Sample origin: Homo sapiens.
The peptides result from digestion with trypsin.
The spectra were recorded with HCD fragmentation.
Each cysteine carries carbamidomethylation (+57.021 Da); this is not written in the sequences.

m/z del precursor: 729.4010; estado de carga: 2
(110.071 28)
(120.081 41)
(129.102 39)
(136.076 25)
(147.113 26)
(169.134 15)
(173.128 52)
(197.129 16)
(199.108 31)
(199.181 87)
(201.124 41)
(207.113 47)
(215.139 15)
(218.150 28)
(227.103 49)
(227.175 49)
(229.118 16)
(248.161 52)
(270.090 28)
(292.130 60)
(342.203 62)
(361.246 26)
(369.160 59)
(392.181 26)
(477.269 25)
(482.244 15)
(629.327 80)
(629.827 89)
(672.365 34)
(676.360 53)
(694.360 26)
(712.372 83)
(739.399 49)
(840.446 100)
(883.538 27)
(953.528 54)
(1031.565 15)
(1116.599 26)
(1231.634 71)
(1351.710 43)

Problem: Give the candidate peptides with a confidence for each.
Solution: ILDYLTSFSGITK
ID confidence: 99%
Other candidates: n/a

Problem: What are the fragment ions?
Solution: 840.45 = y8+, 199.18 = a2+, 342.20 = b3+, 292.13 = internal FSG, 953.53 = y9+, 248.16 = y2+, 227.18 = b2+, 739.40 = y7+, 201.12 = internal LD-CO, 120.08 = imm. F, 129.10 = y1-H2O+, 361.25 = y3+, 1116.60 = y10+, 147.11 = y1+, 392.18 = internal LDY, 136.08 = imm. Y, 477.27 = y9++, 197.13 = internal LT-H2O, 229.12 = internal LD, 215.14 = internal LT

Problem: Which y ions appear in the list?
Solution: y1, y2, y3, y7, y8, y9 and y10.

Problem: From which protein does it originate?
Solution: RNA exonuclease 5 (REXO5, Q96IC2), residues 268 to 280.

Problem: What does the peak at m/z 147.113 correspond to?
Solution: The annotation at m/z 147.113 is y1+, which stands for the last residue (K), charge 1+.

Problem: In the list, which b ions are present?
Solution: b2 and b3.